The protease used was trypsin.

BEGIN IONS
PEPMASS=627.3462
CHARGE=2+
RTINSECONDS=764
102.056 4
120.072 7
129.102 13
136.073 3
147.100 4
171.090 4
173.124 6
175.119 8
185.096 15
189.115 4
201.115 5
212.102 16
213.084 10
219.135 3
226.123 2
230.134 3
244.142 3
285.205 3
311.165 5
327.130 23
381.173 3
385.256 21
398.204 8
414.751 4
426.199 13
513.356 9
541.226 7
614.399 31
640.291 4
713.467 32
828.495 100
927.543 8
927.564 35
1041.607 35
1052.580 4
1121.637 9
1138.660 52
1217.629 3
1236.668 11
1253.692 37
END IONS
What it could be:
1. DPNVDVTKPLR (prob. 99%)
Mods: none
Bonds covered: 9 of 10
Neutral mass: 1252.678 Da
Ion assignments:
y7	828.495
y10	1138.660
parent	1253.692
y9	1041.607
y8	927.564
y6	713.467
y5	614.399
b3	327.130
y3	385.256
internal PN	212.102
b4	426.199
y10-NH3	1121.637
y4	513.356
y1	175.119
a4	398.204
b5	541.226
b6	640.291
y7 2+	414.751